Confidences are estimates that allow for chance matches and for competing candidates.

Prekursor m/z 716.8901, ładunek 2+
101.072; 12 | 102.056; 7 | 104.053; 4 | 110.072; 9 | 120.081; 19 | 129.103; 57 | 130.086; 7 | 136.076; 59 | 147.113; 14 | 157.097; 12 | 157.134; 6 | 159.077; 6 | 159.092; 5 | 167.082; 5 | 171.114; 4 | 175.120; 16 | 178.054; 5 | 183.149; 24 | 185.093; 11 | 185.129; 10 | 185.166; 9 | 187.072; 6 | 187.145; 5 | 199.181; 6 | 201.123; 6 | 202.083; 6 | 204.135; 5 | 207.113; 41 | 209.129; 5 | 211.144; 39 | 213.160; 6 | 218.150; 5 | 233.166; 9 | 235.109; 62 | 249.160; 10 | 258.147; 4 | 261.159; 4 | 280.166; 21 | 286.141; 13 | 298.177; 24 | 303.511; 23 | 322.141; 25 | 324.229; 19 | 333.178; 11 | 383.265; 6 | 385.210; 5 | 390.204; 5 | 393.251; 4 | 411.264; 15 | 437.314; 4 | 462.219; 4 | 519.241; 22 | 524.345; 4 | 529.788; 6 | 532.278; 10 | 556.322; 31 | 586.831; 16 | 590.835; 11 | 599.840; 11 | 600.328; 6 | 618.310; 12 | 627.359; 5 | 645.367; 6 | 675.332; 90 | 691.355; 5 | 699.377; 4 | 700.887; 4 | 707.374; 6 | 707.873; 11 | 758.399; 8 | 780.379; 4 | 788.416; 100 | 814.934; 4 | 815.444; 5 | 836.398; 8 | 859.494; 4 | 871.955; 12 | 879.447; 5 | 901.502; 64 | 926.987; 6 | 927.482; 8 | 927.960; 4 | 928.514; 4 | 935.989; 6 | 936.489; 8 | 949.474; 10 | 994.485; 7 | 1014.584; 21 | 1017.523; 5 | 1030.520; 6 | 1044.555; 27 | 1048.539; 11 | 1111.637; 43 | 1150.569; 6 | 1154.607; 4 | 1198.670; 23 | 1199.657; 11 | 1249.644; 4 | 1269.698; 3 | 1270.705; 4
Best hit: YASPLIIGVGEGEK (0.99)
Chemical formula: C65H105N15O21 | Theoretical neutral mass: 1431.7609 Da | Precursor mass error: +3.3 ppm | Order taken from the database: G12-E13
Ion assignments: y1 at 147.113, y3 at 333.178, y4 at 462.219, y5 at 519.241, y6 at 618.310, y7 at 675.332, y8 at 788.416, y9 at 901.502, y10 at 1014.584, y11 at 1111.637, y11^2 at 556.322, y12 at 1198.670, y12^2 at 599.840, y13 at 1269.698, b2 at 235.109, b3 at 322.141, b5 at 532.278, b6 at 645.367, y1-H2O at 129.103, y1-NH3 at 130.086, y2-H2O at 258.147, y12-H2O^2 at 590.835, a2 at 207.113, internal GV at 157.097, internal AS at 159.077, internal SP-H2O at 167.082, internal IG at 171.114, internal PL-CO at 183.149, internal SP at 185.093, internal GE at 187.072, internal PL at 211.144, internal SPL-H2O at 280.166, internal VGE at 286.141, internal SPL at 298.177, internal PLI at 324.229, internal IIGV at 383.265, internal PLII at 437.314, imm. E at 102.056, imm. Y at 136.076, y13 M+1 at 1270.705

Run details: Taxon: Cohnella sp. Sample conditions: strain: 56 VKM B-36720; genome: JAZDQE000000000; material: culture supernatant (secretome); extract: in-gel tryptic digest. The sample was digested using trypsin. MS/MS on Q Exactive HF, fragmentation by HCD.